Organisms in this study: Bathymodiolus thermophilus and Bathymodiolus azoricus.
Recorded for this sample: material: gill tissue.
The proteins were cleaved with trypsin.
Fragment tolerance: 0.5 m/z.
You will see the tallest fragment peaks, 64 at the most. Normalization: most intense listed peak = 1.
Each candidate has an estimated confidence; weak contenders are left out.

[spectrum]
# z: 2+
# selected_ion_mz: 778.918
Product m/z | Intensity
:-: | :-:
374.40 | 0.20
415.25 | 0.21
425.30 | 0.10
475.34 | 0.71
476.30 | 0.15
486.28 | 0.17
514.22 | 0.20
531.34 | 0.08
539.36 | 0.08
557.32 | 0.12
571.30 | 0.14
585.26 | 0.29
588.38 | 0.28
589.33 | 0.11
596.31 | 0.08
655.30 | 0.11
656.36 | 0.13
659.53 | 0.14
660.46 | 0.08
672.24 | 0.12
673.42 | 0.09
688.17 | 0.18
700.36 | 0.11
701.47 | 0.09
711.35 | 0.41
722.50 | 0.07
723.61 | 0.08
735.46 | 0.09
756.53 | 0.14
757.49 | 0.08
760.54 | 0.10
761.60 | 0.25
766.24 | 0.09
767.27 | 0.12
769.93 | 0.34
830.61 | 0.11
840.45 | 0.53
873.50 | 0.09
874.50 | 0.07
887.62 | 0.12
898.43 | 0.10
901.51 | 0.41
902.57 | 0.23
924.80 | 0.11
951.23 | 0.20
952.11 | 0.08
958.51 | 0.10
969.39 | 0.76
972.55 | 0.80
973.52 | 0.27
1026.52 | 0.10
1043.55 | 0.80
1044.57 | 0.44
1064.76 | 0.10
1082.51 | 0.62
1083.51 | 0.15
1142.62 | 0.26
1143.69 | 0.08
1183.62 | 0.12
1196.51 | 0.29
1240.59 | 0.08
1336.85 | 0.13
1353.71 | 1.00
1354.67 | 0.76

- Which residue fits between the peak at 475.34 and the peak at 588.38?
  Between the peaks lies a gap of 113.04, matching leucine or isoleucine (L/I), for which the residue mass is 113.08.

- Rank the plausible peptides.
  VDAEVAAQNAITGIGK
Estimated probability: 0.99

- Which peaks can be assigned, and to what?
  y(5) (475.34); y(6) (588.38); y(7) (659.53); y(9) (901.51); y(10) (972.55); y(11) (1043.55); y(12) (1142.62); b(4) (415.25); b(5) (514.22); b(6) (585.26); b(7) (656.36); b(9) (898.43); b(10) (969.39); b(11) (1082.51); b(12) (1183.62); b(13) (1240.59); b(14) (1353.71); y(6)-NH3 (571.30); y(11)-NH3 (1026.52); b(8)-NH3 (767.27); a(5) (486.28); a(6) (557.32); precursor-H2O^2+ (769.93); y(5) isotope (476.30); y(6) isotope (589.33); y(7) isotope (660.46); y(9) isotope (902.57); y(10) isotope (973.52); y(11) isotope (1044.57); b(11) isotope (1083.51); y(12) isotope (1143.69); b(14) isotope (1354.67)

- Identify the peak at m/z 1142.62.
  m/z 1142.62 is assigned as y(12), that is, the last 12 residues (VAAQNAITGIGK), charge 1+.

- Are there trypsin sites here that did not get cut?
  The peptide contains none.

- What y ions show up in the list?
  y5, y6, y7, y9, y10, y11 and y12.

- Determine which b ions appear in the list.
  b4, b5, b6, b7, b9, b10, b11, b12, b13 and b14.